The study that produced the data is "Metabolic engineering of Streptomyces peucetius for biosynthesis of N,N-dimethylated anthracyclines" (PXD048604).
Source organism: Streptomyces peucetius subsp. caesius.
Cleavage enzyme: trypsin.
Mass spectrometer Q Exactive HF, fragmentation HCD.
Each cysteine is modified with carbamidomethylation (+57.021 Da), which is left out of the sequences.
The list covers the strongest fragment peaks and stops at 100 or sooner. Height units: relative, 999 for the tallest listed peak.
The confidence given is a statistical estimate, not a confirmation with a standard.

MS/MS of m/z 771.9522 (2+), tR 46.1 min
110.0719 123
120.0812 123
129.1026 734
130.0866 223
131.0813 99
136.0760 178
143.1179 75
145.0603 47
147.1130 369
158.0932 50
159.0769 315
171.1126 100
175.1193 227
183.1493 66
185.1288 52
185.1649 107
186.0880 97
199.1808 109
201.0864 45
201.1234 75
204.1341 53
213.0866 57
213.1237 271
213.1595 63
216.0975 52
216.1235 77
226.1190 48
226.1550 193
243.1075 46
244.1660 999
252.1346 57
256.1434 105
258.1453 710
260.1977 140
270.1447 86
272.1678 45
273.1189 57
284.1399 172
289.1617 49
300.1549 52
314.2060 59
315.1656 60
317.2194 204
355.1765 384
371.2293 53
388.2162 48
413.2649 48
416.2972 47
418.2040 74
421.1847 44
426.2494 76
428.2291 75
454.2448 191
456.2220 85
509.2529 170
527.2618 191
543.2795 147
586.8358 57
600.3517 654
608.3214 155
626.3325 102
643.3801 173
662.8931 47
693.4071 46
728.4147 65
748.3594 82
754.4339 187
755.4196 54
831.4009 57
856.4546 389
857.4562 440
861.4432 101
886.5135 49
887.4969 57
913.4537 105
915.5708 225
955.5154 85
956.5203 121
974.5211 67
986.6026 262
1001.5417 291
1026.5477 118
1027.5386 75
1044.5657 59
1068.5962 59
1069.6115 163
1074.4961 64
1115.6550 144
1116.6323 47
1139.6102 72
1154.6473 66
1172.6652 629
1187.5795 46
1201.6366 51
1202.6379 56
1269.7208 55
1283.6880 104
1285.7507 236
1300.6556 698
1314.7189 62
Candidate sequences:
- SAVIGEAGSLRIELK 0.99
Modified residues: none; Molecular formula: C67H119N19O22; Calculated mass: 1541.8777 Da; Mass error: +7.9 ppm; Cleavages seen: 8 of 14; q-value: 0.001; From protein: Isocitrate dehydrogenase [NADP] (OGH68_02870, A0ABY6I0M4); Protein positions: 187-201; Species: Streptomyces peucetius; Measured neutral mass: 1541.890 Da; Order not fixed by the main ion series: S1-A2, G5-E6, G8-I12
Peak annotations:
  129.1026 y1-H2O
  130.0866 y1-NH3
  131.0813 a2
  147.1130 y1
  159.0769 b2
  216.0975 int. AGS
  258.1453 b3
  260.1977 y2
  300.1549 int. IGE
  371.2293 b4
  586.8358 y11++
  643.3801 y12++
  915.5708 y8
  986.6026 y9
  1154.6473 b12
  1172.6652 y11
  1283.6880 b13
  1285.7507 y12
Probably co-isolated: LLQDFLRDPSDPK/2 at m/z 772.41, with y2 244.1660, y5 543.2795, b7 886.5135, b8 1001.5417, b11 1300.6556